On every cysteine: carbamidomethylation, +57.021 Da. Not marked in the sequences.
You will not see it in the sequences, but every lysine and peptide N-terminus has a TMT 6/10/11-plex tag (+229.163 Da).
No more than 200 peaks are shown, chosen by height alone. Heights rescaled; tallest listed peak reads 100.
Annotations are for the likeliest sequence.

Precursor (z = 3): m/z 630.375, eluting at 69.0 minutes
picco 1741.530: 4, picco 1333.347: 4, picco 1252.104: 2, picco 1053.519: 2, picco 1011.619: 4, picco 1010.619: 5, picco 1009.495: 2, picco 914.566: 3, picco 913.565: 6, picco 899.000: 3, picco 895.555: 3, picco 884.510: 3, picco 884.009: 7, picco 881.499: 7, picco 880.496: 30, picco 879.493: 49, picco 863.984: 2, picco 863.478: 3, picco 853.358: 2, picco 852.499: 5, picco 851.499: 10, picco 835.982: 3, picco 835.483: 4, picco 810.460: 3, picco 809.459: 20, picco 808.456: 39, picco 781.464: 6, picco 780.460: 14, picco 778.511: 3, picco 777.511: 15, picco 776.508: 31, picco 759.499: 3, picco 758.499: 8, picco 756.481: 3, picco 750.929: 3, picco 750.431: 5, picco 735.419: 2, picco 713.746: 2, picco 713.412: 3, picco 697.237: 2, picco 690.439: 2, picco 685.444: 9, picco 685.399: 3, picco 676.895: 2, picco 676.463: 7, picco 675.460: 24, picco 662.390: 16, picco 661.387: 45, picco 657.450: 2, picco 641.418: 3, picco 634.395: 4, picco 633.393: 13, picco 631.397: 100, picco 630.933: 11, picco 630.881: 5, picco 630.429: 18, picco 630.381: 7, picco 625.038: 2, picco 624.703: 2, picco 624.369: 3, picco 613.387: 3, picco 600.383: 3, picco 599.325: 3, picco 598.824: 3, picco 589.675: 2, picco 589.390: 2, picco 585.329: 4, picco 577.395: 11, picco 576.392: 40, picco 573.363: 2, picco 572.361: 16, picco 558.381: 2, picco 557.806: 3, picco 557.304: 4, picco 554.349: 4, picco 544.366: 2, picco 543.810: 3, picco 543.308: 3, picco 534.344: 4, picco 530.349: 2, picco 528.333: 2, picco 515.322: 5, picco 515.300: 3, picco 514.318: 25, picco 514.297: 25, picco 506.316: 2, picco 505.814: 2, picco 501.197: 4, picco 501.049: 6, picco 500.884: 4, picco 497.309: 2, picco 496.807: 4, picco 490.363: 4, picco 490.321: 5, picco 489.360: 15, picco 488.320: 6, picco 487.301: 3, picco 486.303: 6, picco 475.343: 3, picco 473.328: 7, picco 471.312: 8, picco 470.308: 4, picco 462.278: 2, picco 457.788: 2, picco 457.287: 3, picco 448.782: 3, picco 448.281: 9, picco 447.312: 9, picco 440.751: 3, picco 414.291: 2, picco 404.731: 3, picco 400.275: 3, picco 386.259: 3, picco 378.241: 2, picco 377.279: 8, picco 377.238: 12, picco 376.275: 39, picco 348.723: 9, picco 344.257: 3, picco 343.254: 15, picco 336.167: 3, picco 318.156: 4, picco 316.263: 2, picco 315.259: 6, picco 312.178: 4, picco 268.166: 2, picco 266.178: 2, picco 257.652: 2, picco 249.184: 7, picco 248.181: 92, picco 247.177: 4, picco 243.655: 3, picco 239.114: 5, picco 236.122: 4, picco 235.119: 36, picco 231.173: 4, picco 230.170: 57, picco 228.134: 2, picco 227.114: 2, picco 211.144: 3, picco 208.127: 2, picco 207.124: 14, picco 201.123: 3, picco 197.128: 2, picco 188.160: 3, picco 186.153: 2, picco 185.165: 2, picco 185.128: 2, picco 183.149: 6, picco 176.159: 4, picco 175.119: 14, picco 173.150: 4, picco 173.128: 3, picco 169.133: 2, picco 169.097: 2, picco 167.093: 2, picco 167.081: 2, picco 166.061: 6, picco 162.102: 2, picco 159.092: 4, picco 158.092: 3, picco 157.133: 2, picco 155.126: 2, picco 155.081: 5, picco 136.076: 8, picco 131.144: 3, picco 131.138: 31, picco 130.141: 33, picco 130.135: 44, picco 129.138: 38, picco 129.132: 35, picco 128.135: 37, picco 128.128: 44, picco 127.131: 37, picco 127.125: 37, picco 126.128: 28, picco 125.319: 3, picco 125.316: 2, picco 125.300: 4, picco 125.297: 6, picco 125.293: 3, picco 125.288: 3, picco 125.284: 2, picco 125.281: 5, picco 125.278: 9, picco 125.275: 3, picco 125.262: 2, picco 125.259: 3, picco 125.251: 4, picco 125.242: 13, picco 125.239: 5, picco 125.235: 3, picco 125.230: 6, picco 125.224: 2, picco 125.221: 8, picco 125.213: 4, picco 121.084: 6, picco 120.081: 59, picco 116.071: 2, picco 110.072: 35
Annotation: imm F at 120.081, whole tag at 230.170, b6 at 879.493, b4 at 661.387, tag reporter at 128.128, tag reporter at 130.135, y3 at 576.392, b5 at 808.456, y1 at 376.275, tag reporter at 129.138, tag reporter at 128.135, tag reporter at 127.125, tag reporter at 127.131, int PH at 235.119, imm H at 110.072, tag reporter at 129.132, tag reporter at 130.141, tag reporter at 131.138, y5 at 776.508, b6 M+1 at 880.496, tag reporter at 126.128, b3 at 514.318, y4 at 675.460, b5 M+1 at 809.459, b4 M+1 at 662.390, y2 at 489.360, b1 at 343.254, y5 M+1 at 777.511, a5 at 780.460, int PH-CO at 207.124, a4 at 633.393, y3 M+1 at 577.395, a6 at 851.499, y6-H2O++ at 448.281, y1 M+1 at 377.279, y5-H2O at 758.499, y4 M+1 at 676.463, b6 M+2 at 881.499, y6 at 913.565, a1 at 315.259, imm F M+1 at 121.084, a5 M+1 at 781.464, y7 at 1010.619, b3 M+1 at 515.322, a6 M+1 at 852.499, int HT at 239.114, int PH M+1 at 236.122, whole tag M+1 at 231.173, y7 M+1 at 1011.619, a4 M+1 at 634.395, b8++ at 557.304, int PHT-H2O at 318.156, y7-H2O++ at 496.807, y2 M+1 at 490.363, b8++ M+1 at 557.806, b9-H2O++ at 598.824, y6++ at 457.287, y6-H2O++ M+1 at 448.782, int TV-CO at 173.128, b2 at 400.275, y5-H2O M+1 at 759.499, b1 M+1 at 344.257, b5 M+2 at 810.460, y6-H2O at 895.555, y6 M+1 at 914.566, int PHT at 336.167, int TV at 201.123, b9-H2O++ M+1 at 599.325, y5 M+2 at 778.511, tag reporter at 131.144, precursor-H2O+++ at 624.369, y6++ M+1 at 457.788, y4-H2O at 657.450, y7++ at 505.814, int AP at 169.097, precursor-H2O+++ M+1 at 624.703, y7-H2O++ M+1 at 497.309, y7++ M+1 at 506.316, y3-H2O at 558.381, precursor-H2O+++ M+2 at 625.038, int PH-CO M+1 at 208.127, a1 M+1 at 316.263
Ranked matches: {"LGNFFAPHTVSLK": "very high, 99%"}
Formula: C84[13C]8H143N19[15N]2O21; Intensity explained: 63%; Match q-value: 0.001; Protein: IQ motif containing GTPase activating protein 1 (iqgap1, A0A8C4YZ97); Protein positions: 86-98; Observed mass: 1888.103 Da; Residues the ladder does not order: none

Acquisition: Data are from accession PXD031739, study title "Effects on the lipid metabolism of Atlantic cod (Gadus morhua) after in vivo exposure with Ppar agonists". Taxon: Gadus morhua. Protein cleavage by trypsin. Instrument used: Q Exactive. Fragmentation used: HCD.